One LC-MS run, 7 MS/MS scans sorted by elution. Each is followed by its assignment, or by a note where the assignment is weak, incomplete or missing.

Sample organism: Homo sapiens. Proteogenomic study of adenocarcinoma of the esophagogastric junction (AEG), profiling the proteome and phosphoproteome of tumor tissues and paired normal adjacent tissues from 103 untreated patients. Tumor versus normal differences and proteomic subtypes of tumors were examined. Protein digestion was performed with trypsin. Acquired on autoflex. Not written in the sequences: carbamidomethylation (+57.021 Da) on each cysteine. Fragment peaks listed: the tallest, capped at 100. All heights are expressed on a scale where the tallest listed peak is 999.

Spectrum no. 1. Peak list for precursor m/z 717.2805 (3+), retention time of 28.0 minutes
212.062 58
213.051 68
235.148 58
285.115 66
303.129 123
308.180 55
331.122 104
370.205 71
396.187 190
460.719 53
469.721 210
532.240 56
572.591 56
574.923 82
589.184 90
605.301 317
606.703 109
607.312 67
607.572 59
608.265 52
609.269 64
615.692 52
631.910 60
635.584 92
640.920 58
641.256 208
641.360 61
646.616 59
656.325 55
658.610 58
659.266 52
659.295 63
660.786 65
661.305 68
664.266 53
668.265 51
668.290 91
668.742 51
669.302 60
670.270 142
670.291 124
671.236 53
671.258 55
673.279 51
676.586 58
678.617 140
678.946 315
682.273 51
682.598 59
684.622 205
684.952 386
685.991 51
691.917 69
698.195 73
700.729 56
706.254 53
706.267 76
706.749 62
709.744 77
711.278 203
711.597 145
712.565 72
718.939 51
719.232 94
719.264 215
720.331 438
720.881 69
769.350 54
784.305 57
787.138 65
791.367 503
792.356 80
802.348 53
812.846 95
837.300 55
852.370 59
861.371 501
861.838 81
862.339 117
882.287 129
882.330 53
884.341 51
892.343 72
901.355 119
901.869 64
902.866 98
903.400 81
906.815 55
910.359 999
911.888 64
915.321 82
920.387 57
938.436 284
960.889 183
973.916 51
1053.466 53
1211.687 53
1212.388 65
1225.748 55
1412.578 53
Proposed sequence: DNTPSGKS[Phospho]DDDFADFHSSK
Estimated probability: 0.60
Alternatives: DNTPS[Phospho]GKSDDDFADFHSSK (confidence 0.35)
Positional isomers that this scan does not fully resolve.
Species: Homo sapiens
Peak annotations (top candidate):
b2-17 213.051
a3 303.129
b3 331.122
int. PSGK 370.205
y7(2+) 396.187
y8-18(2+) 460.719
y8(2+) 469.721
y5 605.301
b11(2+) 606.703
b12-18(2+) 671.236
precursor-98(3+) 684.622
precursor-98(3+) isotope 684.952
b13-18(2+) 706.749
precursor-18(3+) 711.278
precursor-17(3+) 711.597
y6 720.331
b8-98 769.350
y7 791.367
y15-98(2+) 812.846
y16-98(2+) 861.371
y15(2+) 861.838
y15(2+) isotope 862.339
y16-18(2+) 901.355
b16-17(2+) 906.815
y16(2+) 910.359
y17-98(2+) 911.888
b16(2+) 915.321
y8 938.436
y17(2+) 960.889
y9 1053.466
b11 1212.388

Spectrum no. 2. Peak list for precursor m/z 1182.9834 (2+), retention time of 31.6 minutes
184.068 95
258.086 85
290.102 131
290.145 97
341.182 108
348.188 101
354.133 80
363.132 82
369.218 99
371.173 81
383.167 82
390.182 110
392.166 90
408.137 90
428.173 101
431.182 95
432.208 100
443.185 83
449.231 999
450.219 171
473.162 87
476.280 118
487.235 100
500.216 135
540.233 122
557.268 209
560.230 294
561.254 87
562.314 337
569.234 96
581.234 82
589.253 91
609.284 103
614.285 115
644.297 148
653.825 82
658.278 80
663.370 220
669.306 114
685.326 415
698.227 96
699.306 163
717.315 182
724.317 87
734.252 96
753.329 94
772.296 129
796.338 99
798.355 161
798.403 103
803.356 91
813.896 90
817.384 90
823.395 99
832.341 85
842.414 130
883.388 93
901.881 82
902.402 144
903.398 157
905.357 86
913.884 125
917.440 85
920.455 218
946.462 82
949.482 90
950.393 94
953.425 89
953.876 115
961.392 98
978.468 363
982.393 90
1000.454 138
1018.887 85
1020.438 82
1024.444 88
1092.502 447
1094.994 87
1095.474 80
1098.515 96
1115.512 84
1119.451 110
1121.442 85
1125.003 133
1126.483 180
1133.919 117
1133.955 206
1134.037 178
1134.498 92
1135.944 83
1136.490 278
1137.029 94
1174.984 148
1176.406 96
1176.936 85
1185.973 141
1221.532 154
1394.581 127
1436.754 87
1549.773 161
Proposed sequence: NSIQNQES[Phospho]YEDGPCTITSNK
Estimated probability: 0.98
Mods: phosphorylation on S8 | Elemental formula: C92H146N27O42PS | Matched intensity: 27% | Species: Homo sapiens | Order not fixed by the main ion series: N1-N5, E7-Y9, D11-G12, S18-K20
Peak annotations:
b2-18 184.068
y3 348.188
int. YED 408.137
y4-17 432.208
y4 449.231
b5-17 540.233
b5 557.268
y5 562.314
y6 663.370
b6 685.326
y7 823.395
b8-98 883.388
y8 920.455
y10 1092.502
y11 1221.532

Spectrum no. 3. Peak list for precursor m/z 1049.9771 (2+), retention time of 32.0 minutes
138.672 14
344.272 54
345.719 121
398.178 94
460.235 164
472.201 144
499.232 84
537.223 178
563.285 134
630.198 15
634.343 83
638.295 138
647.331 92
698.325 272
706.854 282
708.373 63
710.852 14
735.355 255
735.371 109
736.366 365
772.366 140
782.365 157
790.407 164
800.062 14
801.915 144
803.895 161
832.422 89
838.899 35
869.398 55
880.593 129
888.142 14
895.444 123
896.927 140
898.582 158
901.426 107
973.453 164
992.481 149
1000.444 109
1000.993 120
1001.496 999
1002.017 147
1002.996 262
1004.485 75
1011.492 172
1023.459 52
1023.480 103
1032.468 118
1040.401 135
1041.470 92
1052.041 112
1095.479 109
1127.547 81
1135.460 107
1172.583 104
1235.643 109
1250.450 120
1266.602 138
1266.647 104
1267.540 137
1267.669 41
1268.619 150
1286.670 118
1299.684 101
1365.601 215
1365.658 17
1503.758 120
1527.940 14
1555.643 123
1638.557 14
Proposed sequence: GPGMGVHVPATPQGS[Phospho]PMKDR
Estimated probability: 0.85
Mods: phosphorylation on S15 | Elemental formula: C85H140N27O29PS2 | Matched intensity: 16% | Species: Homo sapiens | Order not fixed by the main ion series: G1-V6, H7-V8, A10-T11, P12-R20
Peak annotations:
b6 499.232
b8 735.355
y7-98 772.366
b9 832.422
y17-98(2+) 895.444
precursor-98(2+) 1000.993
b11 1004.485
precursor-17(2+) 1041.470
y9 1095.479
y12-98 1266.647
y11 1267.540
b14-18 1268.619

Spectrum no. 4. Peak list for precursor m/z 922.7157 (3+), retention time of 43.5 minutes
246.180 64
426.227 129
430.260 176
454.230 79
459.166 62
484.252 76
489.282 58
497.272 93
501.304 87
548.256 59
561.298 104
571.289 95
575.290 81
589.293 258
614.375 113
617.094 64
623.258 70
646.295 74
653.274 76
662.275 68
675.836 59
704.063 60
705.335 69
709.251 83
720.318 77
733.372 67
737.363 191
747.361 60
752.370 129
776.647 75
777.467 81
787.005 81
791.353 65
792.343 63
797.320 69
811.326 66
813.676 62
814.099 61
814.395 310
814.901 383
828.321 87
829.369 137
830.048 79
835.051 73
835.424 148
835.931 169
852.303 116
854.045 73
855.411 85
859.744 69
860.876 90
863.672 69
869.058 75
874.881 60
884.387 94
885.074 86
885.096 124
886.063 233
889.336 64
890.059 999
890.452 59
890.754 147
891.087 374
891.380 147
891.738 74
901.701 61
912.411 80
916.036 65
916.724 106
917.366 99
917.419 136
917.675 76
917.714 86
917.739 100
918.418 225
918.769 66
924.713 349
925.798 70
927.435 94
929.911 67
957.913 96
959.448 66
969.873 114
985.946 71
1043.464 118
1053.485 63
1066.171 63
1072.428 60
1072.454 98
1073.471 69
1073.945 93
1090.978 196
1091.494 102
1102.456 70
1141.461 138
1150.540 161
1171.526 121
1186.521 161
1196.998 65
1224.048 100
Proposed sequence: GGS[Phospho]LDINDGHCGTGLGSEMNAALM[Oxidation]HR
Estimated probability: 0.50
Alternatives: GGS[Phospho]LDINDGHCGTGLGSEM[Oxidation]NAALMHR (confidence 0.40)
Positional isomers that this scan does not fully resolve.
Species: Homo sapiens
Peak annotations (top candidate):
b14-98(2+) 662.275
y14(2+) 752.370
b8 852.303
y16(2+) 860.876
precursor-98(3+) 890.059
precursor-18(3+) 916.724
y18(2+) 957.913
y8 959.448
b19(2+) 969.873
y20(2+) 1072.454
y22(2+) 1186.521

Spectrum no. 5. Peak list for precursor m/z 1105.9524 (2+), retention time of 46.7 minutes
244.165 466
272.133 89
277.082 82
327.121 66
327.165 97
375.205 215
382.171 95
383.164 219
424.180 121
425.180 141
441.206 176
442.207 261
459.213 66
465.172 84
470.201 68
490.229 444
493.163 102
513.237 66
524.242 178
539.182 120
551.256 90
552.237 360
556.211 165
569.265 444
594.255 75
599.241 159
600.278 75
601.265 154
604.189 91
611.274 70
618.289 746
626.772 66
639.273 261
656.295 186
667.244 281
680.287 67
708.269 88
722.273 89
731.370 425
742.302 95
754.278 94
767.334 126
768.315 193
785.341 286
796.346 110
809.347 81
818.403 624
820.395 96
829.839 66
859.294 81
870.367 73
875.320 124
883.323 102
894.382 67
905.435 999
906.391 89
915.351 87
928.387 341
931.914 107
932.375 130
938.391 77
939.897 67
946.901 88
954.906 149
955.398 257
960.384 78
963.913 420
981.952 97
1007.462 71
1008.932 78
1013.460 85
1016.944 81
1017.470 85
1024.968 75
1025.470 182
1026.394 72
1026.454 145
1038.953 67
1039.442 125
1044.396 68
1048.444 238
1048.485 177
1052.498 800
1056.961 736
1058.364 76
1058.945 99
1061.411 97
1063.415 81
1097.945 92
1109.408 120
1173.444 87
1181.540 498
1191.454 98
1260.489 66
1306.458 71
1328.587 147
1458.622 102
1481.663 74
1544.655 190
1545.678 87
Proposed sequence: SVAS[Phospho]NQSEM[Oxidation]EFSSLQDMPK
Estimated probability: 0.95
Mods: phosphorylation on S4 and oxidation on M9 | Elemental formula: C87H140N23O38PS2 | Matched intensity: 55% | Species: Homo sapiens | Order not fixed by the main ion series: S1-N5, P18-K19
Peak annotations:
y2 244.165
int. EM[Oxidation] 277.082
b4-98 327.165
y3 375.205
b5-98 441.206
y4 490.229
b5 539.182
b6-98 569.265
y5-18 600.278
y5-17 601.265
y5 618.289
b7-98 656.295
b6 667.244
y6 731.370
b7 754.278
b8-98 785.341
y7 818.403
b8 883.323
y8 905.435
y16-98(2+) 928.387
b9-98 932.375
y17-98(2+) 963.913
y9 1052.498
precursor-98(2+) 1056.961
b10-98 1061.411
y10 1181.540
b11 1306.458
y11 1328.587
y13 1544.655

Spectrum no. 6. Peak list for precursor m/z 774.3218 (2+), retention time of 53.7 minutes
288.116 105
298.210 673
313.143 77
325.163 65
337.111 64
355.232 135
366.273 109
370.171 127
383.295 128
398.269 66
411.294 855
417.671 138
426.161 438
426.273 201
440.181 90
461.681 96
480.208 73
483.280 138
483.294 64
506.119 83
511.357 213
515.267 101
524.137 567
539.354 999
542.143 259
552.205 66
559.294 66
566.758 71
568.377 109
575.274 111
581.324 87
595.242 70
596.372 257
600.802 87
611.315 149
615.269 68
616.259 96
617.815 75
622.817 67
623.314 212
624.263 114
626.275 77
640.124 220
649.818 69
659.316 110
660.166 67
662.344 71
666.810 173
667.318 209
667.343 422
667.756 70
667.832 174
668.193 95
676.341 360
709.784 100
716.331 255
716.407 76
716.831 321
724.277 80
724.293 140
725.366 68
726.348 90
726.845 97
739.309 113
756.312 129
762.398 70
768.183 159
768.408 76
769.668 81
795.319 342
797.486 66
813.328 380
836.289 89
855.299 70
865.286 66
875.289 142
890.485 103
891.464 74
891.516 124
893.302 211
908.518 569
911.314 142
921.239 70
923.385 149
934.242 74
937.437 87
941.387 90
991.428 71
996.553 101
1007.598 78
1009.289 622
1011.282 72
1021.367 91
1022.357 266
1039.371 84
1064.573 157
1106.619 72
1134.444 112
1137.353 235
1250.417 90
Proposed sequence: ALLLQGPSQSS[Phospho]S[Phospho]EA
Estimated probability: 0.55
Alternatives: ALLLQGPSQS[Phospho]SS[Phospho]EA (confidence 0.40)
Positional isomers that this scan does not fully resolve.
Species: Homo sapiens
Peak annotations (top candidate):
y3-98 288.116
b3 298.210
int. LLQ 355.232
int. QGPS 370.171
b4 411.294
a5 511.357
b5 539.354
y5-98 542.143
a6 568.377
b6 596.372
y5 640.124
y6 768.183
b9 908.518
y9-98 911.314
y9 1009.289
y10-98 1039.371
b11-98 1064.573
y10 1137.353
y11 1250.417

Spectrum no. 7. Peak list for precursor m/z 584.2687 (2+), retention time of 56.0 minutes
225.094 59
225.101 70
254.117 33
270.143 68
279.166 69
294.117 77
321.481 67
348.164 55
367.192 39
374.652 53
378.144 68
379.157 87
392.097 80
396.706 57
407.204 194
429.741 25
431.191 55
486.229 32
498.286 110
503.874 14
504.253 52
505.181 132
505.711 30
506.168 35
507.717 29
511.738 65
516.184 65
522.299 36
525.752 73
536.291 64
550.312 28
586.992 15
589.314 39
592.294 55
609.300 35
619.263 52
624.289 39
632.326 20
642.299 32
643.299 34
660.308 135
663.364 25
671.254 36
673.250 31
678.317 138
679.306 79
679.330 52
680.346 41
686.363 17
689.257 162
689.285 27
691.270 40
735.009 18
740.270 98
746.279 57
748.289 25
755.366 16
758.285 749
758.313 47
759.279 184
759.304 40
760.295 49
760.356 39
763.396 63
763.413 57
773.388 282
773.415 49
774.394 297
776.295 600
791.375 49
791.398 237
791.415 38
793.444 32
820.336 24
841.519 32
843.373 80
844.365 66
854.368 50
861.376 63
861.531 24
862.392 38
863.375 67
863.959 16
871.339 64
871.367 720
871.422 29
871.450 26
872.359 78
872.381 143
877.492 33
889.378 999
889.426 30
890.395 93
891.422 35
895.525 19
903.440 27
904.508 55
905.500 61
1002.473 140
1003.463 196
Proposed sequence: SHS[Phospho]LPSSIIF
Estimated probability: 0.95
Mods: phosphorylation on S3 | Elemental formula: C50H79N12O18P | Matched intensity: 49% | Species: Homo sapiens | Order not fixed by the main ion series: S1-H2, P5-S6
Peak annotations:
b2 225.101
y2 279.166
b3-98 294.117
int. S[Phospho]LP 378.144
b3 392.097
b4-98 407.204
b5-98 504.253
b4 505.181
y6 663.364
b6-18 671.254
b7-98 678.317
b6 689.257
b7-18 758.285
b7 776.295
b8-98 791.398
b8-18 871.367
b8 889.378
b9 1002.473